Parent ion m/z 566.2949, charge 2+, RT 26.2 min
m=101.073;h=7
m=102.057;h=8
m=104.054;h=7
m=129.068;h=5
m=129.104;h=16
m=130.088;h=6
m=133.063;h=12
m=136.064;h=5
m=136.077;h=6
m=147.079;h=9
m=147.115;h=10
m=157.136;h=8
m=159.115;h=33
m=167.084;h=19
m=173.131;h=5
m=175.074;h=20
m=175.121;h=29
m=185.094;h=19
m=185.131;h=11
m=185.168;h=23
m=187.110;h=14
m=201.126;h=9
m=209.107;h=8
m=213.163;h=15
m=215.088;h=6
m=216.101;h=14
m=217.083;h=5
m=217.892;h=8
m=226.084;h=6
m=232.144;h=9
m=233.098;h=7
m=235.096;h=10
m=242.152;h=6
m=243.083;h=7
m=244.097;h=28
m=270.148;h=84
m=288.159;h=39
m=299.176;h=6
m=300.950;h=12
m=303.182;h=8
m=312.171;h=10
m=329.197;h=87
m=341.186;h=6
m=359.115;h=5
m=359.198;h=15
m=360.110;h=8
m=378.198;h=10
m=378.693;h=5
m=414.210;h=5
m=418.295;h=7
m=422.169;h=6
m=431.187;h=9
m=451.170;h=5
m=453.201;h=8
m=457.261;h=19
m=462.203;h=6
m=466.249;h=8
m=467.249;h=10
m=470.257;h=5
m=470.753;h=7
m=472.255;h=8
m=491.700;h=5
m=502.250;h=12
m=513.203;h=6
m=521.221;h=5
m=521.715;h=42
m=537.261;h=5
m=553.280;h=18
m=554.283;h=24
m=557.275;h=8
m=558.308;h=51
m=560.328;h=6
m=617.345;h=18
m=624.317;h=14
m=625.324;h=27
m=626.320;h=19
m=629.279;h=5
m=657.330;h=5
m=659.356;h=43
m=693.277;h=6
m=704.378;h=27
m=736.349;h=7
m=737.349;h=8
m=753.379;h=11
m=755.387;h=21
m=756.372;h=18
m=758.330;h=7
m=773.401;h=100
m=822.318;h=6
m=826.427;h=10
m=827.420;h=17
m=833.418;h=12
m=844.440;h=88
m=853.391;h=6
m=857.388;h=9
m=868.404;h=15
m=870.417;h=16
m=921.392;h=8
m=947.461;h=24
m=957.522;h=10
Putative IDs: {"SSLANTTQPGR": "highly likely, 90%"}
Formula: C45H78N16O18
Theoretical neutral mass: 1130.5680 Da
Intensity explained: 50%
Cleavages seen: 9 of 10
From protein: Lipoprotein (RAK27_13680, A0AAW9JVV0)
Location: 206-216
Species: Carnobacterium maltaromaticum
Order not fixed by the main ion series: none
Ions assigned: 175.12 = y1+ | 232.14 = y2+ | 329.20 = y3+ | 457.26 = y4+ | 558.31 = y5+ | 659.36 = y6+ | 773.40 = y7+ | 844.44 = y8+ | 957.52 = y9+ | 175.07 = b2+ | 288.16 = b3+ | 359.20 = b4+ | 312.17 = y3-NH3+ | 755.39 = y7-H2O+ | 756.37 = y7-NH3+ | 378.20 = y7-H2O++ | 378.69 = y7-NH3++ | 826.43 = y8-H2O+ | 827.42 = y8-NH3+ | 414.21 = y8-NH3++ | 470.26 = y9-H2O++ | 470.75 = y9-NH3++ | 270.15 = b3-H2O+ | 341.19 = b4-H2O+ | 657.33 = b7-H2O+ | 147.08 = a2+ | 157.14 = internal LA-CO | 173.13 = internal SL-CO | 185.13 = internal LA | 201.13 = internal SL | 216.10 = internal NT | 299.18 = internal LAN | 101.07 = imm. Q

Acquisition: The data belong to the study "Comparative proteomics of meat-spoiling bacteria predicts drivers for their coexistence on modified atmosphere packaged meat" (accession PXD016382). Sample details: material: bacterial cells; medium: meat simulation medium; time: exponential growth phase. Protease: trypsin. Acquired on Q Exactive HF-X with HCD.